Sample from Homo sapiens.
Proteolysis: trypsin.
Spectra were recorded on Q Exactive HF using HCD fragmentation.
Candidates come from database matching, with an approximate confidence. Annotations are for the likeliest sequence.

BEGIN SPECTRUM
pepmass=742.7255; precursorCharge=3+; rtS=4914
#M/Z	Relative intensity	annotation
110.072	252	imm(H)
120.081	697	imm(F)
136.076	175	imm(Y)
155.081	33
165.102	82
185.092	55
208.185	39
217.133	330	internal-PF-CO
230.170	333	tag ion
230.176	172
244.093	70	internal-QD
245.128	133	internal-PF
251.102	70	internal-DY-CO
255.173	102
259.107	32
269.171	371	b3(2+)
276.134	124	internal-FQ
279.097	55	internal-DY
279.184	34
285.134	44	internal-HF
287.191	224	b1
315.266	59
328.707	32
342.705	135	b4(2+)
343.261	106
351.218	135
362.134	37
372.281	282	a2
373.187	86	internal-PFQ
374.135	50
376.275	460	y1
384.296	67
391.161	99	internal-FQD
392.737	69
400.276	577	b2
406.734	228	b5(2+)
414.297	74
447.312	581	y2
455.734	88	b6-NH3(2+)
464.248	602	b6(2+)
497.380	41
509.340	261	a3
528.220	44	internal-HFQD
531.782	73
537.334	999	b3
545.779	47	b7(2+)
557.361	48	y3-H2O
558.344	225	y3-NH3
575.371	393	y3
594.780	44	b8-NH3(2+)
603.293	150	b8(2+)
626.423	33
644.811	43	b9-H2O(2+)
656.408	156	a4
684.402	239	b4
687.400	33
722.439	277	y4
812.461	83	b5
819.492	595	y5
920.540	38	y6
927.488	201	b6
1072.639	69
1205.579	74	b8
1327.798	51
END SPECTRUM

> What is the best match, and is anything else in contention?
#1 [TMT6plex]-GIHFQDYDTTPFQAK[TMT6plex] | 0.99

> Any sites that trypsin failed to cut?
No, none.

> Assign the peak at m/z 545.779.
Ion b7(2+) is the peak at m/z 545.779: the first 7 residues (GIHFQDY), charge 2+.